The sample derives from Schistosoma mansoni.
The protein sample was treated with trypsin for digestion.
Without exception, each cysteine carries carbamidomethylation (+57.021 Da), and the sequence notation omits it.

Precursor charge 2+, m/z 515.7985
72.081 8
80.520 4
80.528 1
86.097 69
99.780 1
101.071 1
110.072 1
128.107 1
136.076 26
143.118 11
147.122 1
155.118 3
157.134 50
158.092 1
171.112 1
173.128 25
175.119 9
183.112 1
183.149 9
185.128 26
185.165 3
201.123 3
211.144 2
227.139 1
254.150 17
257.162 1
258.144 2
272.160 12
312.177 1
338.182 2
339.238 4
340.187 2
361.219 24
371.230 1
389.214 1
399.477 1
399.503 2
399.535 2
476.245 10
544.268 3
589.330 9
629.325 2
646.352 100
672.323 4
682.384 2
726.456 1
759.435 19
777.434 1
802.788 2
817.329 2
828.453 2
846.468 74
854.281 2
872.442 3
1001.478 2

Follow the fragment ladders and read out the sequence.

Taking the precursor at m/z 515.7985 with its charge of 2+, we get a neutral mass of 1029.582 Da.

y series (read from the C-terminus; start 19.018, water plus a proton):
y1 175.119: +156.101 = R
y3 361.219: +186.100 = a gap, perhaps S + V
y4 476.245: +115.026 = D
y5 589.330: +113.085 = L/I
y6 646.352: +57.022 = G
y7 759.435: +113.083 = L/I
y8 846.468: +87.033 = S
Delta mass, final y ion to intact peptide (MH+): 184.12 = a gap, perhaps A + L/I

b series, N-terminal end first, starting from the mass of a proton (1.007):
b2 185.128: +184.121 = a gap, perhaps A + L/I
b3 272.160: +87.032 = S

These steps get as far as <gap 184.121>SLGLD<gap 186.100>R, leaving the gaps open. Any L could be I.

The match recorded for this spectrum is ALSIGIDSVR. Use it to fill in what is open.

The gap of 184.121 is AL, calculated 184.121.
The gap of 186.100 is SV, calculated 186.100.
Total: 1029.582 Da calculated, 1029.582 Da from the precursor.

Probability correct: 99%
Matched peaks: imm(V) at 72.081, imm(L/I) at 86.097, a(2) at 157.134, y(1)-NH3 at 158.092, int LS-CO at 173.128, y(1) at 175.119, int LS-H2O at 183.112, b(2) at 185.128, int LS at 201.123, b(3)-H2O at 254.150, y(2)-NH3 at 257.162, int SIG at 258.144, b(3) at 272.160, y(3) at 361.219, int LSIG at 371.230, y(4) at 476.245, y(5) at 589.330, y(6)-NH3 at 629.325, y(6) at 646.352, y(7) at 759.435, y(8)-H2O at 828.453, y(8) at 846.468
Another precursor seems to contribute: GLYPLETVQTMHR/3 at m/z 515.60, with b(2) at 171.112, y(2) at 312.177, y(4) at 544.268, y(5) at 672.323, y(7) at 872.442, y(8) at 1001.478